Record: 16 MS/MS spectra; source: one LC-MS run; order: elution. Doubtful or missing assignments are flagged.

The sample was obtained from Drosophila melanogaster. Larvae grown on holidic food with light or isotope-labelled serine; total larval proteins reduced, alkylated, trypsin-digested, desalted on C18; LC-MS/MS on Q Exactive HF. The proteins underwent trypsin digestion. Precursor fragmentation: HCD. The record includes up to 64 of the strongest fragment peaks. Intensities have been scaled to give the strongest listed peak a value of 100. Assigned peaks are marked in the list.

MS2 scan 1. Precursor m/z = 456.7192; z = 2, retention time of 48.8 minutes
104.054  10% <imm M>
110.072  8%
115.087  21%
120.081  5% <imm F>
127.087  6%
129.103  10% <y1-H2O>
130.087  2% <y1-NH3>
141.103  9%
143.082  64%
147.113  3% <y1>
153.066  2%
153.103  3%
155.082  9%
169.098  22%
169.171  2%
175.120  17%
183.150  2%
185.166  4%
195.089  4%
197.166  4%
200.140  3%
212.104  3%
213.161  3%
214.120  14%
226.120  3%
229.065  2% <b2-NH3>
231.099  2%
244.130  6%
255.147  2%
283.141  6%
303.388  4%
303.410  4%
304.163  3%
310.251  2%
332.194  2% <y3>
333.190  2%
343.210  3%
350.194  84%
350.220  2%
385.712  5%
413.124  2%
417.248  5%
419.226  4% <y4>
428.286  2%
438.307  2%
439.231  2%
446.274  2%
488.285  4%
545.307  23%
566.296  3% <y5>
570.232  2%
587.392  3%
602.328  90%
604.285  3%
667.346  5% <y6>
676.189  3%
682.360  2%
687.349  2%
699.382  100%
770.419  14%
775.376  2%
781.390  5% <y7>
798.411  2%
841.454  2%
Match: MNTFSGQK
Posterior probability: 90%
Monoisotopic mass: 911.4171 Da | Matched intensity: 8% | Species: Drosophila melanogaster

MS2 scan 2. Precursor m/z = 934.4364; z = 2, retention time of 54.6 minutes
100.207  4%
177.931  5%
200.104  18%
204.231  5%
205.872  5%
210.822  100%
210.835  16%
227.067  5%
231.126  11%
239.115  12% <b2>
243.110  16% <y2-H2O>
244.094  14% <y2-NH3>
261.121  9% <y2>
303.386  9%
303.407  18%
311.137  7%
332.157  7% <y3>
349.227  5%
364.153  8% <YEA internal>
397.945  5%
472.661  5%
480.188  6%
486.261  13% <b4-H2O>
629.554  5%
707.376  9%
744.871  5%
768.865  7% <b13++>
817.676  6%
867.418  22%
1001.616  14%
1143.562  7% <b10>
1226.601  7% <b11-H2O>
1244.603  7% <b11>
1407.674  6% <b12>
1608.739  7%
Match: THKHPAQDDLTYEAQN
Posterior probability: 90%
Monoisotopic mass: 1866.8497 Da | Matched intensity: 28% | Species: Drosophila melanogaster

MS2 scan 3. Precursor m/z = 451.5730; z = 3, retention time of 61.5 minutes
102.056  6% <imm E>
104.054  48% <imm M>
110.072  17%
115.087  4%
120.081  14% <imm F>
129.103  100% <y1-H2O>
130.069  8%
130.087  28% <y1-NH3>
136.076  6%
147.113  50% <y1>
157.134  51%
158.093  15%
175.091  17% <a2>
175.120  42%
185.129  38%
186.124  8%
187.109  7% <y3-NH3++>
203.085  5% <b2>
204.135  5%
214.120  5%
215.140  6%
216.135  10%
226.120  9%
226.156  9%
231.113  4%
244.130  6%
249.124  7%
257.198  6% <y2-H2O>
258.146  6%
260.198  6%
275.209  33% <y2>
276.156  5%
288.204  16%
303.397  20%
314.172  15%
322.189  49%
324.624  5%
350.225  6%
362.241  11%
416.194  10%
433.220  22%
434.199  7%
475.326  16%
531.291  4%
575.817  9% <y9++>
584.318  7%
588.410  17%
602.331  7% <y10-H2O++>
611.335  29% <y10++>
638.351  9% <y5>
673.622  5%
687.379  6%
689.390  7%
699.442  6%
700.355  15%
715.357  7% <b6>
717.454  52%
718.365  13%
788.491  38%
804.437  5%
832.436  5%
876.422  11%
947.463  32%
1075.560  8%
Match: MANRLETFDKK
Posterior probability: 99%
Monoisotopic mass: 1351.6918 Da | Matched intensity: 36% | Species: Drosophila melanogaster
Likely also present: LAEILSKK/2 at m/z 451.29, with b2 185.13, b3 314.17, y3 362.24, y4 475.33, y5 588.41, y6 717.45, y7 788.49

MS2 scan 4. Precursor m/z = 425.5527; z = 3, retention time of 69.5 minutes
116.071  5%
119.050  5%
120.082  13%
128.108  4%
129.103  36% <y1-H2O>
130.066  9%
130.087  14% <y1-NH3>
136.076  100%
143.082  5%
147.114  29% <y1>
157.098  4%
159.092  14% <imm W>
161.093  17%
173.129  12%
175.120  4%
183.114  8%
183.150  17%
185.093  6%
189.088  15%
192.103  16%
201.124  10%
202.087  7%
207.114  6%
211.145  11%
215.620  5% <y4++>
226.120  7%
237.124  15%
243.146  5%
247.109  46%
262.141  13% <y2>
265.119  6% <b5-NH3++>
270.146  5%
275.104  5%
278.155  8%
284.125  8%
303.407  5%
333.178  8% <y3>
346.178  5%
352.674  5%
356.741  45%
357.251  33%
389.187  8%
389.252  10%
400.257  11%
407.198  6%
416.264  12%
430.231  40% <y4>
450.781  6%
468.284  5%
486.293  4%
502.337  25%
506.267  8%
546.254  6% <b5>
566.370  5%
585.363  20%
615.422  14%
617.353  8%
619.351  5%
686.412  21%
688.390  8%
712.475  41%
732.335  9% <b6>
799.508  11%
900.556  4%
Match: SDKSQWLPADK
Posterior probability: 99%
Monoisotopic mass: 1273.6303 Da | Matched intensity: 20% | Species: Drosophila melanogaster

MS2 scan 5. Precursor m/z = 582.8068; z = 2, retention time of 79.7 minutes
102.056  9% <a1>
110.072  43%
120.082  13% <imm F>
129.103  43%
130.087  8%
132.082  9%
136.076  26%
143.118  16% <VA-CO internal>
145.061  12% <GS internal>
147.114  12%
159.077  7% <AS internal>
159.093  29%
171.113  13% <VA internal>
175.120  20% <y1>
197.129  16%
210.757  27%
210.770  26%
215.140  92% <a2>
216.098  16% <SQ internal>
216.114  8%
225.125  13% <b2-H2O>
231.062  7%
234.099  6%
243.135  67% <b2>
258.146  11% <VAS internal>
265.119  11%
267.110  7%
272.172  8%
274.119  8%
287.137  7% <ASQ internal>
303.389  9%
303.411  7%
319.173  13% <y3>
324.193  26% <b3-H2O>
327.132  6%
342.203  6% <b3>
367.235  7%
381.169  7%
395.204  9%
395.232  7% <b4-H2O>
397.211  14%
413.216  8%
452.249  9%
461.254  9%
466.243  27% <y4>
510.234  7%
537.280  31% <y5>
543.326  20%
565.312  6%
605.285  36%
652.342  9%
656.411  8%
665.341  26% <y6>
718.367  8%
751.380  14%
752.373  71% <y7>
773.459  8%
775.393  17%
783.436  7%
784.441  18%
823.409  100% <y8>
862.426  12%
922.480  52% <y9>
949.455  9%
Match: ELVASQAFGSR
Posterior probability: 99%
Monoisotopic mass: 1163.5935 Da | Matched intensity: 54% | Species: Drosophila melanogaster

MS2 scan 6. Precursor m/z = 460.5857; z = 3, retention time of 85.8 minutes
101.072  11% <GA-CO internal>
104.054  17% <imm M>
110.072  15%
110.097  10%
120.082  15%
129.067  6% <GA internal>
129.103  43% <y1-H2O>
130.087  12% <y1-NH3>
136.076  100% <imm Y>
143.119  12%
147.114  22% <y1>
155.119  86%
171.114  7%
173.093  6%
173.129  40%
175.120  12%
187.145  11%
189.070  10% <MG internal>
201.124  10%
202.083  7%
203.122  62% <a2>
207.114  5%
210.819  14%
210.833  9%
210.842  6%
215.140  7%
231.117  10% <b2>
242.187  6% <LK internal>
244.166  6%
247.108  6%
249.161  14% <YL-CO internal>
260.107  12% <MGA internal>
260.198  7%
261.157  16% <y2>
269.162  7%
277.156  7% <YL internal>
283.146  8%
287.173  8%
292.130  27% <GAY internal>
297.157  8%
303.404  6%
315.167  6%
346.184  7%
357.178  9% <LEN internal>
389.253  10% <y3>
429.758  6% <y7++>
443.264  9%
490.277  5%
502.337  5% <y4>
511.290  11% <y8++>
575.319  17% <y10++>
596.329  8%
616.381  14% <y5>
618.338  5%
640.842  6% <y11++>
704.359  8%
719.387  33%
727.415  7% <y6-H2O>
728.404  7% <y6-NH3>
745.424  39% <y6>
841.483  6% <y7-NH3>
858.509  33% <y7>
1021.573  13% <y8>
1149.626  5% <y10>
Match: VMGAYLENLKNK
Posterior probability: 99%
Monoisotopic mass: 1378.7279 Da | Matched intensity: 58% | Species: Drosophila melanogaster

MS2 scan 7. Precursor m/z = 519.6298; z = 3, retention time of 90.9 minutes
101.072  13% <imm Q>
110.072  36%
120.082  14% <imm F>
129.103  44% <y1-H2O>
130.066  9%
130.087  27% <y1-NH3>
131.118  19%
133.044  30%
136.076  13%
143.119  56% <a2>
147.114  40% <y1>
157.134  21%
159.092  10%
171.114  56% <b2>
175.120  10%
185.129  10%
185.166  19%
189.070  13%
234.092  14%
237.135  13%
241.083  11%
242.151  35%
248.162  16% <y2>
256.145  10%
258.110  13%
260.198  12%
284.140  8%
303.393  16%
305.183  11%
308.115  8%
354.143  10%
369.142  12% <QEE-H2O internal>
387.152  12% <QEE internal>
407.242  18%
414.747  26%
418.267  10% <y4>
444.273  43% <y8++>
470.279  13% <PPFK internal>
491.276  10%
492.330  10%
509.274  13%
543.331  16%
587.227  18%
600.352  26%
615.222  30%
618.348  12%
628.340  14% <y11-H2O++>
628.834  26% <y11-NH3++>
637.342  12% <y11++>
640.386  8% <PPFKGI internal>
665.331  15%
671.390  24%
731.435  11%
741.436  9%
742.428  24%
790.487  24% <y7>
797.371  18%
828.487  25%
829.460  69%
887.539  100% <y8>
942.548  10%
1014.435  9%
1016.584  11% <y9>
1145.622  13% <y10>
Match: VALQEEPPFKGITK
Posterior probability: 99%
Monoisotopic mass: 1555.8610 Da | Matched intensity: 43% | Species: Drosophila melanogaster
Likely also present: C[Carbamidomethyl]TTDHISAAGPWLK/3 at m/z 519.59, with y2 260.20, y4 543.33, y5 600.35, b5 615.22, y6 671.39, y7 742.43, y8 829.46, y9 942.55, b10 1014.44

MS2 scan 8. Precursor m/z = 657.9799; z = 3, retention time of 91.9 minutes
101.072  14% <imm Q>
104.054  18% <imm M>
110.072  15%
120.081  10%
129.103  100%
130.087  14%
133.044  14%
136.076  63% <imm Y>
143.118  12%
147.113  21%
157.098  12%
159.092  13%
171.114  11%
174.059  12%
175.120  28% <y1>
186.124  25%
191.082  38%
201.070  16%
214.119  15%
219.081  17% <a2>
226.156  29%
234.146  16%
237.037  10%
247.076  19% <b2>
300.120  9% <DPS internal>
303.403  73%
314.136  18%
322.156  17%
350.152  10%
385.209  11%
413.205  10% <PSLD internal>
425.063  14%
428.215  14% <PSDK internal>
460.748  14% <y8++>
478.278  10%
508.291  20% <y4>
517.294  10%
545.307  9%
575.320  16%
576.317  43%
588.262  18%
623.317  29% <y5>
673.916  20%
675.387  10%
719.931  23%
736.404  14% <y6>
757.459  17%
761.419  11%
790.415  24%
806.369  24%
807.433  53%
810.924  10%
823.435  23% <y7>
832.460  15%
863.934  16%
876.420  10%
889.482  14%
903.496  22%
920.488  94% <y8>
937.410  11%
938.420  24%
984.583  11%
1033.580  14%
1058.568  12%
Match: MDPSDKSYQPSLDAYVR
Posterior probability: 90%
Monoisotopic mass: 1970.9044 Da | Matched intensity: 29% | Species: Drosophila melanogaster

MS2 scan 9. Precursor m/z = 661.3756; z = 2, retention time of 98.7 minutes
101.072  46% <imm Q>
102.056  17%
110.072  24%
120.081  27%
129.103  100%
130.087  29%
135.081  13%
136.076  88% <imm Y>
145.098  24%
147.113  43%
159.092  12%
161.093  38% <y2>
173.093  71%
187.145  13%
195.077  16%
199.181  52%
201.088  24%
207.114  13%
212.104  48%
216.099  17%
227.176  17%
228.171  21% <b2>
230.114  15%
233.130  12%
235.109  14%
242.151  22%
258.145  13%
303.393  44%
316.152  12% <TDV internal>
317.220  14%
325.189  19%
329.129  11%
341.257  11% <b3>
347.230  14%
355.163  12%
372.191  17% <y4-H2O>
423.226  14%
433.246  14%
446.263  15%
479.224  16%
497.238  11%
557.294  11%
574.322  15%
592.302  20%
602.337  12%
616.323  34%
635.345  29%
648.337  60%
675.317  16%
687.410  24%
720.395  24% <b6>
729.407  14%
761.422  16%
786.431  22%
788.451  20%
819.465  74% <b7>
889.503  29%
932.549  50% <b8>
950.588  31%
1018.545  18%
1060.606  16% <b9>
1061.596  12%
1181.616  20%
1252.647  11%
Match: VKLYTDVIQTAA
Posterior probability: 99%
Monoisotopic mass: 1320.7289 Da | Matched intensity: 24%

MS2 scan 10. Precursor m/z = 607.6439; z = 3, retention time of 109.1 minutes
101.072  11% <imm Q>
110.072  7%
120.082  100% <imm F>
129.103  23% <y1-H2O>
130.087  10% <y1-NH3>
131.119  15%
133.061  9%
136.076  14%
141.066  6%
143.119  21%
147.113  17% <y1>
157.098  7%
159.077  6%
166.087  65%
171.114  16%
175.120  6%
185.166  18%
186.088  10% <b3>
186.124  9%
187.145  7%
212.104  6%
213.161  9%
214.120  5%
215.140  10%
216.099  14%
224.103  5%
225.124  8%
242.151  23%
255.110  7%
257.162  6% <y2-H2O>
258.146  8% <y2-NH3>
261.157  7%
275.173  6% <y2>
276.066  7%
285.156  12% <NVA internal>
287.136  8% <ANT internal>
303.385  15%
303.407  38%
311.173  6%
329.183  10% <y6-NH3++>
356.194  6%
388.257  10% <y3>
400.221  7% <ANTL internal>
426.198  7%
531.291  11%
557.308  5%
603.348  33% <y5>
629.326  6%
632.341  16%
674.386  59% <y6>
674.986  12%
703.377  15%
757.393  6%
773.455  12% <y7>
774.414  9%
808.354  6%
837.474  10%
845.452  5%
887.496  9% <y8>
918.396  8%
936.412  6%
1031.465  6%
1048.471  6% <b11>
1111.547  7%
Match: GGANTLTDGFNVASQLQK
Posterior probability: 90%
Monoisotopic mass: 1819.9064 Da | Matched intensity: 41%

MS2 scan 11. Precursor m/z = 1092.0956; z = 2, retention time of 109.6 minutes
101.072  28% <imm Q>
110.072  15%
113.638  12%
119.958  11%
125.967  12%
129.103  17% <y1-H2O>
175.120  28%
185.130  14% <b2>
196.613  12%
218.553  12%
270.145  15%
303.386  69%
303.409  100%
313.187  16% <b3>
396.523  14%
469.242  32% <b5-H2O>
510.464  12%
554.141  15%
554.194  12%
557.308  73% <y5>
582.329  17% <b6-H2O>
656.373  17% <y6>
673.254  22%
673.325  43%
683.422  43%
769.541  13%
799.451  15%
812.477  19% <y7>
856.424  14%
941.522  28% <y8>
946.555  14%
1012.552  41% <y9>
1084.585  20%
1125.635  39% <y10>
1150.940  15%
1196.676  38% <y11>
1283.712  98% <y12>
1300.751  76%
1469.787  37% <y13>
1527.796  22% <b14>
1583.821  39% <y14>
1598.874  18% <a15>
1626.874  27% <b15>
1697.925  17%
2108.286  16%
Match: IAQSSINWSALAERVPANQK
Posterior probability: 90%
Monoisotopic mass: 2182.1495 Da | Matched intensity: 49% | Species: Drosophila melanogaster

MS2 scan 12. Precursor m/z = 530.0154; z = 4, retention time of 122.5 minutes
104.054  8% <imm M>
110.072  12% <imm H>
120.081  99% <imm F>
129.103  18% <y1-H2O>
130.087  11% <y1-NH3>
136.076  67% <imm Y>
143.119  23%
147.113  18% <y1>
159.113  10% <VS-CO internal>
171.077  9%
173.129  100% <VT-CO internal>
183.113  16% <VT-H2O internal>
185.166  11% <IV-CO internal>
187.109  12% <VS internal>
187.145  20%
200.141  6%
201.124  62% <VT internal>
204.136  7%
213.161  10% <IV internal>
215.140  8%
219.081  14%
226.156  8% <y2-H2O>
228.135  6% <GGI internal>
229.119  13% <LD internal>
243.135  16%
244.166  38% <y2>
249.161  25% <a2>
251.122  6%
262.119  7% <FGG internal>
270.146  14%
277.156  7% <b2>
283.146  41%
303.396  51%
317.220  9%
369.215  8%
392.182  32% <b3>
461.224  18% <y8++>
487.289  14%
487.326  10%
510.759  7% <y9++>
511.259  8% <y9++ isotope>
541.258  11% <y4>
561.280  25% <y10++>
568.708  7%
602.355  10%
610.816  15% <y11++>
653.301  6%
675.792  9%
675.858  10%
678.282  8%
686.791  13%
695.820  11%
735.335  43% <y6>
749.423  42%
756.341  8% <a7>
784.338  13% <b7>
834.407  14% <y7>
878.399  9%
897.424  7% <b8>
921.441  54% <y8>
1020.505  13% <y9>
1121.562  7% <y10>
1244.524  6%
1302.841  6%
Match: YLDMFGGIVTVSVGHC[Carbamidomethyl]HPK
Posterior probability: 99%
Monoisotopic mass: 2116.0234 Da | Matched intensity: 68%

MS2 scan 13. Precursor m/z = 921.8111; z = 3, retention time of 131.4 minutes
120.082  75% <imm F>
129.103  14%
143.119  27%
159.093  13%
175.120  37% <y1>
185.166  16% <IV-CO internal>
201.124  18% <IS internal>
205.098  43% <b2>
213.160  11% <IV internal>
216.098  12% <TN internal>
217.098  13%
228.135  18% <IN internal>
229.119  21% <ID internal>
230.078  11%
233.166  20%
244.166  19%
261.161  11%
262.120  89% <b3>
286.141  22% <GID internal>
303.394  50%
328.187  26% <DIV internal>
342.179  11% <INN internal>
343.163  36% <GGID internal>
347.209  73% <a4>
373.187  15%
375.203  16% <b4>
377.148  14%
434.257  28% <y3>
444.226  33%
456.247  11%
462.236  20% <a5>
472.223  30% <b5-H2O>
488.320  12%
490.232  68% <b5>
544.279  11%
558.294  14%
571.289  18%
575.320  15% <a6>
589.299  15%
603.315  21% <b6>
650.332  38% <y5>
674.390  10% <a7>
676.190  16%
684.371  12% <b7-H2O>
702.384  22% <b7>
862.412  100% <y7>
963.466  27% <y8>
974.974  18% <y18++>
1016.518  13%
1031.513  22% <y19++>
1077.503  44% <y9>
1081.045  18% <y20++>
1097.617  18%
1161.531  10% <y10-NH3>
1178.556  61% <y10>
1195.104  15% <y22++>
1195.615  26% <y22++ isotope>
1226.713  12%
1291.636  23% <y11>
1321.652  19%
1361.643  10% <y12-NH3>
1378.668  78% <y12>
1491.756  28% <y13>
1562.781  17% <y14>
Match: FGGIDIVINNASAISLTNTPDTDMKR
Posterior probability: 99%
Monoisotopic mass: 2762.3909 Da | Matched intensity: 76% | Species: Drosophila melanogaster

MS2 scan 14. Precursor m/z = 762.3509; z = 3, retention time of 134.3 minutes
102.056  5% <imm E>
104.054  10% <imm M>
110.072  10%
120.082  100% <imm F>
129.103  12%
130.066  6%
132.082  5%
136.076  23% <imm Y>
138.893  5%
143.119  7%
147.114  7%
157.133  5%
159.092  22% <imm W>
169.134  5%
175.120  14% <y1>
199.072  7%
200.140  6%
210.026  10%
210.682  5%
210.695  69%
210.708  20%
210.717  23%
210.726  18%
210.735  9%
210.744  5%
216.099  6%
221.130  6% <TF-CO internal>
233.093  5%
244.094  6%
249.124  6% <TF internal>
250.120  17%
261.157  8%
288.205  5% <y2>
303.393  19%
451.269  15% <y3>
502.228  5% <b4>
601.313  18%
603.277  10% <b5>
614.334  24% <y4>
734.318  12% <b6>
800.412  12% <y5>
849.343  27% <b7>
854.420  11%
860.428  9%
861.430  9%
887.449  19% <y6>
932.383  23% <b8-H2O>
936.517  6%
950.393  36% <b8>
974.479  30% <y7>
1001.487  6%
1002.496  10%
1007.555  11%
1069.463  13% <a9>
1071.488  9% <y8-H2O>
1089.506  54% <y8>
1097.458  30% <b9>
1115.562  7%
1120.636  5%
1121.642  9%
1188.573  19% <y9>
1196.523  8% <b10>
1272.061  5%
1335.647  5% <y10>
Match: RETDTMDTFVDSSWYYLR
Posterior probability: 99%
Monoisotopic mass: 2284.0106 Da | Matched intensity: 58% | Species: Drosophila melanogaster

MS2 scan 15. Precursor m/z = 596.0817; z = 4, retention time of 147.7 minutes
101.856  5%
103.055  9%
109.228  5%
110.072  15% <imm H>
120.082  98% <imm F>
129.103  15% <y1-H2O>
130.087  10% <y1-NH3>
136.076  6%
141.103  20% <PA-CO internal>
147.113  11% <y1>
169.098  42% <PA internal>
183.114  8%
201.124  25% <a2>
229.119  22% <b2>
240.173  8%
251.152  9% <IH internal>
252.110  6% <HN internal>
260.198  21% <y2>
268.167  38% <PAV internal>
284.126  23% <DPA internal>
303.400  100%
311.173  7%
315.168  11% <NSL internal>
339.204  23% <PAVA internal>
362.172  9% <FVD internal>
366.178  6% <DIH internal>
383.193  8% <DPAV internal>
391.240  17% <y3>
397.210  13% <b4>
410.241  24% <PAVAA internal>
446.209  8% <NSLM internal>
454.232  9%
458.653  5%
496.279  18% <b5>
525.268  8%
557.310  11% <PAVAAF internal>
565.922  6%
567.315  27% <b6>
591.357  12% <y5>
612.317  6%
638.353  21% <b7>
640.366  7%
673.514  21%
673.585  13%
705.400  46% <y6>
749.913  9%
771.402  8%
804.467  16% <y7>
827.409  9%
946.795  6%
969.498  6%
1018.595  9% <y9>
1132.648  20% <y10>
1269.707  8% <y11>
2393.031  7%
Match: IDPAVAAFVDIHNTLVNSLMIK
Posterior probability: 99%
Monoisotopic mass: 2380.2825 Da | Matched intensity: 71%

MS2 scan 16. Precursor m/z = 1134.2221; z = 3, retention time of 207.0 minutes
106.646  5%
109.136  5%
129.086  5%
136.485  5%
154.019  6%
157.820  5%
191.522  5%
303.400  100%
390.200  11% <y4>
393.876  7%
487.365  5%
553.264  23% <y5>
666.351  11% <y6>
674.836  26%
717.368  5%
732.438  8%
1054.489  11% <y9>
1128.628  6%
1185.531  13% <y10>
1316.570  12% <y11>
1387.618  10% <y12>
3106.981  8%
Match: TQKPIIAAVNGYALGGGC[Carbamidomethyl]ELAMMC[Carbamidomethyl]DIIYAGDK
Posterior probability: 60%